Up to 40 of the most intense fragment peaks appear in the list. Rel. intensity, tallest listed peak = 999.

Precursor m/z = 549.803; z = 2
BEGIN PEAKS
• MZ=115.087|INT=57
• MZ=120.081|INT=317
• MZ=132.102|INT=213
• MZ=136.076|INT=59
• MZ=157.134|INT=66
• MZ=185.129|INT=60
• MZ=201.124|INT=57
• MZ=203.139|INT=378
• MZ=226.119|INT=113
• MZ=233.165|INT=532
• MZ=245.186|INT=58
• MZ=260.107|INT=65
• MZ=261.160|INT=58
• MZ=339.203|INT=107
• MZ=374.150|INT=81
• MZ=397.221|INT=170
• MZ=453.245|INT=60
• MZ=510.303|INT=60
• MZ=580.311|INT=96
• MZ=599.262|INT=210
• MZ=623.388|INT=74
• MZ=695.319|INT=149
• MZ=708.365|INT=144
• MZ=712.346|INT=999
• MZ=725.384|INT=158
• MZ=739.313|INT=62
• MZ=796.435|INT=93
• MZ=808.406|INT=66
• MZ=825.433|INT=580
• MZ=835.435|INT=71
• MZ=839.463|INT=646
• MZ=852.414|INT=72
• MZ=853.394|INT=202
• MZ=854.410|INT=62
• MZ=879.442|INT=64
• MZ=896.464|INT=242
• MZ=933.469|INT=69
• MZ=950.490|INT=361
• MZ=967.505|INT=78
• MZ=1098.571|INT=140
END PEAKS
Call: MQNPQILAAL 99%
Share of listed intensity explained: 48%; Bond coverage: 7 of 9; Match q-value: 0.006; Source protein: Nucleosome assembly protein 1-like 1 (NAP1L1, P55209); Species: Homo sapiens; Measured neutral mass: 1097.591 Da; Stretches of unproven order: M1-Q2, P4-Q5
Peak annotations:
132.102	y1+
185.129	y2-H2O+
203.139	y2+
226.119	internal PQ
260.107	b2+
339.203	internal PQI
374.150	b3+
453.245	internal NPQI
599.262	b5+
695.319	b6-NH3+
712.346	b6+
808.406	b7-NH3+
825.433	b7+
879.442	b8-NH3+
896.464	b8+
967.505	b9+

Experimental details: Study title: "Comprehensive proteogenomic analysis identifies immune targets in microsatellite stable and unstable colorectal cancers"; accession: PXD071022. Material from Homo sapiens was analysed. Sample conditions: material: primary tumor tissue (colon); clinical group: colorectal adenocarcinoma; extract: HLA class I peptides (W6/32 immunoprecipitation). The experiment did not involve protease digestion of the sample. Tandem mass spectra were obtained on Orbitrap Ascend.